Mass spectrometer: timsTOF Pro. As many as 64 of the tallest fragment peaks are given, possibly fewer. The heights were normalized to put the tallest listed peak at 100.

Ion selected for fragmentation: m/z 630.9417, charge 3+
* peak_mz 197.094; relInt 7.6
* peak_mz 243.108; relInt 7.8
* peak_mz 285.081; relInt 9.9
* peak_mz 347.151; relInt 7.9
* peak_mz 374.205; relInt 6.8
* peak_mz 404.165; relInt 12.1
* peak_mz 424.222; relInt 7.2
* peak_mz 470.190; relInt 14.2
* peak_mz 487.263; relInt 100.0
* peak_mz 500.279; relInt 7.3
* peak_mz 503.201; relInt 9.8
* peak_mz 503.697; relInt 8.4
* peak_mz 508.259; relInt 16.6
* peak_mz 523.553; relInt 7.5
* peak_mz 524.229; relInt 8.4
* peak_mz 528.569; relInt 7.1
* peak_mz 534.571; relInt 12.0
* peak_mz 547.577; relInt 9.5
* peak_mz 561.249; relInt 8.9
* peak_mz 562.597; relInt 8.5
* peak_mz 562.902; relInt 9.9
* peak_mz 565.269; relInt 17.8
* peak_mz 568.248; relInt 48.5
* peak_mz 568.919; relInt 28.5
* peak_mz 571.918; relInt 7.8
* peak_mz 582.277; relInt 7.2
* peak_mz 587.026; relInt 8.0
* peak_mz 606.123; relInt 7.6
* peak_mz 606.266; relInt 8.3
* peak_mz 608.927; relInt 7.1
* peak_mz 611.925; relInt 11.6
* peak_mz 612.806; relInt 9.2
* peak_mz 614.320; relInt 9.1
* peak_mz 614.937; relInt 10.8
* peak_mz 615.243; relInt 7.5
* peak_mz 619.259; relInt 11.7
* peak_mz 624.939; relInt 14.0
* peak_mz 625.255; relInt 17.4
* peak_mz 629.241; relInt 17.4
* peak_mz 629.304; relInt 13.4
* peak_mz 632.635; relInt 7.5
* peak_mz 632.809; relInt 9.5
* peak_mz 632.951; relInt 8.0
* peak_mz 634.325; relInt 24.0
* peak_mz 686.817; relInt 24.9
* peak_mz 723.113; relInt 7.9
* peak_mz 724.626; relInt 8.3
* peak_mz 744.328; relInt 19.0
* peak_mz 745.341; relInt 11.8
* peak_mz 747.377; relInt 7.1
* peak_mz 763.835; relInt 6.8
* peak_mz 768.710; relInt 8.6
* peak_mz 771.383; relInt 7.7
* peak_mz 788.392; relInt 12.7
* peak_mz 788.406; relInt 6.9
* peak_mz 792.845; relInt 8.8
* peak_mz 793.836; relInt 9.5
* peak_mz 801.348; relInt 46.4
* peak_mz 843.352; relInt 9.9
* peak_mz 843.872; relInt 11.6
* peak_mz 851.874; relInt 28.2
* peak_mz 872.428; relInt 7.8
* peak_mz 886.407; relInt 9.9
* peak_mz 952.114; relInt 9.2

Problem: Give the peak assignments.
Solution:
b4	404.17
y4	487.26
b9 2+	503.20
y13 3+	534.57
y9 2+	565.27
y14 3+	568.25
precursor-H2O 3+	624.94
precursor-NH3 3+	625.26
b11 2+	629.24
y10 2+	629.30
y5	634.33
y11 2+	686.82
y12 2+	744.33
y6	771.38
y13-NH3 2+	792.85
y13 2+	801.35
y14-NH3 2+	843.35
y14 2+	851.87
y7	886.41

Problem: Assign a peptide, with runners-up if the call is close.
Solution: GMTNDDQDKDHFPTNR, secure, 99%